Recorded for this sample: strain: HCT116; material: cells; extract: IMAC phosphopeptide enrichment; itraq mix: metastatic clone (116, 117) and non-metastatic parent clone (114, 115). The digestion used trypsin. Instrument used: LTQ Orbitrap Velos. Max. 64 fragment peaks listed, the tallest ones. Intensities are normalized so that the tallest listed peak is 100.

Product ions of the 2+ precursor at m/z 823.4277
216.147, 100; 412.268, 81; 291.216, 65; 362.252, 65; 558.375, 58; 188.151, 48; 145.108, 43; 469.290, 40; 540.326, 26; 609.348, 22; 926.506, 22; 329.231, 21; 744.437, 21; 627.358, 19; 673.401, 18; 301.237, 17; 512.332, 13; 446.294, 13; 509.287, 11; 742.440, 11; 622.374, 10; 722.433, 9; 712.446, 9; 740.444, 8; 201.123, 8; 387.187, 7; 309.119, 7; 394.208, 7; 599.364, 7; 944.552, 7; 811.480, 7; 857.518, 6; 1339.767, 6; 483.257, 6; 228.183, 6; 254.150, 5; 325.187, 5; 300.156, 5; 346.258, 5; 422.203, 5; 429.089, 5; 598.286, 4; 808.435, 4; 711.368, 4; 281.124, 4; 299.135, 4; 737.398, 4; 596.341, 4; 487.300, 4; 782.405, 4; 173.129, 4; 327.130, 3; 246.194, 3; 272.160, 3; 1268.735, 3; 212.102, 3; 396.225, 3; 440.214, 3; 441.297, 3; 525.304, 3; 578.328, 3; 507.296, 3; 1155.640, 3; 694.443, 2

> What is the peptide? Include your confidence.
* [iTRAQ4plex]-AIT[Phospho]GASLADIM[Oxidation]AK[iTRAQ4plex] | near certain

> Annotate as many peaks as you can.
cleaved tag = 145.108 | int SL-CO = 173.129 | a1 = 188.151 | int SL = 201.123 | b1 = 216.147 | int ASL-H2O = 254.150 | int ASL = 272.160 | y1 = 291.216 | int LAD = 300.156 | a2 = 301.237 | b2 = 329.231 | y2 = 362.252 | int SLAD = 387.187 | b3-H3PO4 = 412.268 | b4-H3PO4 = 469.290 | y3 = 509.287 | b5-H3PO4 = 540.326 | y4-CH4SO = 558.375 | y4 = 622.374 | b6-H3PO4 = 627.358 | y5-CH4SO = 673.401 | y5 = 737.398 | b7-H3PO4 = 740.444 | y6-CH4SO = 744.437 | y6 = 808.435 | b8-H3PO4 = 811.480 | y7-CH4SO = 857.518 | b9-H3PO4 = 926.506 | y8-CH4SO = 944.552